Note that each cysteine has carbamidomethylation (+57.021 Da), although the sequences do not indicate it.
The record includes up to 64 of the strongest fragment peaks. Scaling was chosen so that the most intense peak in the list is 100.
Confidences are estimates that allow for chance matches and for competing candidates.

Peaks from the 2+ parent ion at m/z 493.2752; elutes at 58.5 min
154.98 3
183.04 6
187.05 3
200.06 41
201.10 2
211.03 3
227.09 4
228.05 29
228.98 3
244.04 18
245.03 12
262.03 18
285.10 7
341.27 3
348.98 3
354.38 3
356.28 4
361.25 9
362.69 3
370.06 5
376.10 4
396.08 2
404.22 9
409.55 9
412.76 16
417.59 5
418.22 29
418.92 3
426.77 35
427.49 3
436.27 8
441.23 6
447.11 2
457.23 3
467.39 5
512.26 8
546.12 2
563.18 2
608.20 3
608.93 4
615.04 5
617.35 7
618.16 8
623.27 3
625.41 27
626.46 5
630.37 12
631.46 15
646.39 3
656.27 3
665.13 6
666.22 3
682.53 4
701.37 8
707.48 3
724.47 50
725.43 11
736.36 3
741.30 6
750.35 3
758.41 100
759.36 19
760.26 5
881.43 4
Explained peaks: y2 at 262.03, y3 at 361.25, y5 at 630.37, y6 at 701.37, y7 at 758.41, y8²⁺ at 436.27, b2 at 228.05, b3 at 285.10, b4 at 356.28, b5 at 512.26, b6 at 625.41, b7 at 724.47, b8²⁺ at 426.77, y2-H2O at 244.04, y4-NH3 at 457.23, b2-NH3 at 211.03, b7-NH3 at 707.48, a2 at 200.06, b6 iso1 at 626.46, b7 iso1 at 725.43, y7 iso1 at 759.36
Leading candidate: NLGARLVQD
Probability: 0.99
Mods: none
Formula: C41H72N14O14
Measured neutral mass: 984.536 Da
Peptide ends: one end was not made by the enzyme
Residues whose order the peaks leave open: none

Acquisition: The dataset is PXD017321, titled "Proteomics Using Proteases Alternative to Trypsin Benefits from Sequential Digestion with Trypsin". The sample was sourced from Schizosaccharomyces pombe OY26. Precursors were fragmented using CID; instrument: LTQ Orbitrap Elite. MS2 resolution: low (0.5 m/z tolerance).